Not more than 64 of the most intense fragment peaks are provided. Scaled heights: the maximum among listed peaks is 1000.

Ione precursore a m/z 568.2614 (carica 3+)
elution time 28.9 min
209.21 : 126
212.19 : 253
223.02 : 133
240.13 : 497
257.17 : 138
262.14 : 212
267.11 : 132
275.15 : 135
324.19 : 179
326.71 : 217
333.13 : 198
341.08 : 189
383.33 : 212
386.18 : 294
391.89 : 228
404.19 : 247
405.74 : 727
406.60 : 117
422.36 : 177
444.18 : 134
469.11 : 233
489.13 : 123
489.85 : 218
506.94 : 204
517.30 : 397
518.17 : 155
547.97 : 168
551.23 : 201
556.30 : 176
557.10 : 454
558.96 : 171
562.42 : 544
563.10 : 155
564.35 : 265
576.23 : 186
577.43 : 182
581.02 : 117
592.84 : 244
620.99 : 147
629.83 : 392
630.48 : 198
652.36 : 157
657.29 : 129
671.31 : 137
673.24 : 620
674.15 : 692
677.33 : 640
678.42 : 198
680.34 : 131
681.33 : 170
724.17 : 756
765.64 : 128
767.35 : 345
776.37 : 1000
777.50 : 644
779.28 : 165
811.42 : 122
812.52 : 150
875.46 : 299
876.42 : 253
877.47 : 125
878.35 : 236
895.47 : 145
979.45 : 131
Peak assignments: 262.14 y2, 333.13 y3, 677.33 y6, 776.37 y7, 875.46 y8, 506.94 y9++, 629.83 y11++, 724.17 y13++, 257.17 b2, 444.18 y4-H2O, 240.13 b2-NH3, 405.74 b7-H2O++, 564.35 y10++ or b10++, 576.23 y5 or b5, 673.24 y12++ or b6-H2O, 562.42 prec-H2O+++, 678.42 y6 isotope, 777.50 y7 isotope
Peptide candidates:
1) QQTSMDHVVTNEADK (near certain)
PTMs: none; Elemental formula: C68H111N21O28S; Calculated monoisotopic mass: 1701.7628 Da; Error: -0.3 ppm; Precursor neutral mass: 1701.762 Da

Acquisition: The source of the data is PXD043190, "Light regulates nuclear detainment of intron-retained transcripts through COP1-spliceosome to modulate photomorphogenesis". Biological source: Arabidopsis thaliana. Recorded for this sample: genotype: DCS6 overexpression (YFP tag); treatment: immunoprecipitation bait DCS6 (YFP tag). The peptides come from proteins digested with trypsin. Tandem mass spectra were obtained on Orbitrap Fusion by means of HCD fragmentation. The fragment scans are low resolution (about ±0.5 m/z).